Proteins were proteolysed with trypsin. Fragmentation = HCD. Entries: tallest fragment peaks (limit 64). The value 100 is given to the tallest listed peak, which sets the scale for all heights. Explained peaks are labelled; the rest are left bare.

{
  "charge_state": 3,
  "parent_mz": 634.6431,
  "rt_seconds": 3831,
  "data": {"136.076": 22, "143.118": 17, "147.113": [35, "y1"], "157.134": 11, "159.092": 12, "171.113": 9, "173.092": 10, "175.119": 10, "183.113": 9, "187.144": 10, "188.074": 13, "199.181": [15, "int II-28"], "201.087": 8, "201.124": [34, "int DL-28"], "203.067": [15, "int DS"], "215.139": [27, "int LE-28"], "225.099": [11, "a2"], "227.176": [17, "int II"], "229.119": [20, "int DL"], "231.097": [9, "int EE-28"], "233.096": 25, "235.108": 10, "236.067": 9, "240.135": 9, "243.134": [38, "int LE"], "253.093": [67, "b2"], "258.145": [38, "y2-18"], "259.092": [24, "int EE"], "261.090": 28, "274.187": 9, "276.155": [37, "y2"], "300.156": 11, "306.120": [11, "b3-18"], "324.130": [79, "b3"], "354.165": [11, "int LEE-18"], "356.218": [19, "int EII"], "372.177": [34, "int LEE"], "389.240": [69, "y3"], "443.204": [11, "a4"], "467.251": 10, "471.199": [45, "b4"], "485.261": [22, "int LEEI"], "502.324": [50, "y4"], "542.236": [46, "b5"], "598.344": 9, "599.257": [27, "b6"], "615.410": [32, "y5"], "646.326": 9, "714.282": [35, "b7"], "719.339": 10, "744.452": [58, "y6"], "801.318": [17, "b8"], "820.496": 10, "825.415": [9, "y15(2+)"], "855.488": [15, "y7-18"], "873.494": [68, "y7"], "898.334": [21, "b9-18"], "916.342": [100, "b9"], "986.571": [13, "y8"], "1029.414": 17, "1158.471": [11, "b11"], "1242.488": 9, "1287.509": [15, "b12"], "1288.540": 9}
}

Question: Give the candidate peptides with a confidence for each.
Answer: DHAFAGDSDLEEIILEK
Conf.: confident
Also possible: none found